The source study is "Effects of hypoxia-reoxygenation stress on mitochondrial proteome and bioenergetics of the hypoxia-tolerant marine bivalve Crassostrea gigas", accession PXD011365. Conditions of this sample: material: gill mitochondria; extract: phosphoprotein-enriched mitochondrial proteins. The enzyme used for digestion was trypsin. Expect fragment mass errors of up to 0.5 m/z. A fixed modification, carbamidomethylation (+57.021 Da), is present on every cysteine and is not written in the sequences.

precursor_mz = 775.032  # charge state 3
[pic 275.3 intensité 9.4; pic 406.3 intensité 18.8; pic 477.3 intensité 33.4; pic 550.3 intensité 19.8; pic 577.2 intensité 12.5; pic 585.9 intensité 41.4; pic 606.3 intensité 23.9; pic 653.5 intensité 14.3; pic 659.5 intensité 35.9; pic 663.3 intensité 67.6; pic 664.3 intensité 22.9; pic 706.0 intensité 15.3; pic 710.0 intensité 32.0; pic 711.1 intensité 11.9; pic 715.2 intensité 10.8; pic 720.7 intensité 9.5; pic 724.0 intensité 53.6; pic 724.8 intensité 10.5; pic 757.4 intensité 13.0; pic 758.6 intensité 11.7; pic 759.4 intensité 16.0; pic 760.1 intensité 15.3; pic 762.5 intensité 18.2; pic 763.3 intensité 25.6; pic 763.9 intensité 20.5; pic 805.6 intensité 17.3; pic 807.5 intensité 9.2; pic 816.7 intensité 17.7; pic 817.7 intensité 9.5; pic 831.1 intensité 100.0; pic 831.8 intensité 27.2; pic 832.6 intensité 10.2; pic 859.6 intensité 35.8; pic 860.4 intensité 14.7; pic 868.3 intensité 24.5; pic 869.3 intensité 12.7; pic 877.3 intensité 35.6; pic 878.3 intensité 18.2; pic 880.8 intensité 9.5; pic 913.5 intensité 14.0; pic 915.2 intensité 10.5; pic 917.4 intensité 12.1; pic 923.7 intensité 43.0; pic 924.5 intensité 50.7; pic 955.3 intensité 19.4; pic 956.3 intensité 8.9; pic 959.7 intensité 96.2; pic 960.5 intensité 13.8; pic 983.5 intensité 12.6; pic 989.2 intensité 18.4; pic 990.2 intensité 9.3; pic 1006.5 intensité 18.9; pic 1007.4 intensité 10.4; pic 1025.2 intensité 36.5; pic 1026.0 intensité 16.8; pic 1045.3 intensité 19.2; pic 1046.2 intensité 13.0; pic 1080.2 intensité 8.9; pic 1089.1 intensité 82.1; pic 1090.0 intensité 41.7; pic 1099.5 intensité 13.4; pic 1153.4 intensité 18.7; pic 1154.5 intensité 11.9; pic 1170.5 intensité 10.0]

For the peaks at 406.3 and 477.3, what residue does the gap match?
A residue mass of 71.0, that of alanine (A), matches the observed gap of 71.0.

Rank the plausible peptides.
IRPCIDSAWAFEDVGEAMQK
Confidence in the match: 99%

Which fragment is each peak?
275.3: y2, 406.3: y3, 477.3: y4, 606.3: y5, 663.3: y6, 762.5: y7, 877.3: y8, 1006.5: y9, 1153.4: y10, 706.0: y12(2+), 913.5: b8, 1099.5: b9, 550.3: b9(2+), 1170.5: b10, 585.9: b10(2+), 659.5: b11(2+), 724.0: b12(2+), 831.1: b14(2+), 859.6: b15(2+), 923.7: b16(2+), 959.7: b17(2+), 1025.2: b18(2+), 1089.1: b19(2+), 1080.2: b19-18(2+), 664.3: y6 M+1, 878.3: y8 M+1, 1007.4: y9 M+1, 1154.5: y10 M+1

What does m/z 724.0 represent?
m/z 724.0: b12(2+), the first 12 residues (IRPCIDSAWAFE), charge 2+.

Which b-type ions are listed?
b8, b9, b10, b11, b12, b14, b15, b16, b17, b18 and b19.

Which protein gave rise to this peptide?
Synaptic vesicle membrane protein VAT-1-like protein (CGI_10017469, K1Q9Q6), residues 336 to 355; it is shared, with other genes numbering 3.

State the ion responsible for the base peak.
Peak m/z 831.1 -> b14(2+): the first 14 residues (IRPCIDSAWAFEDV), charge 2+.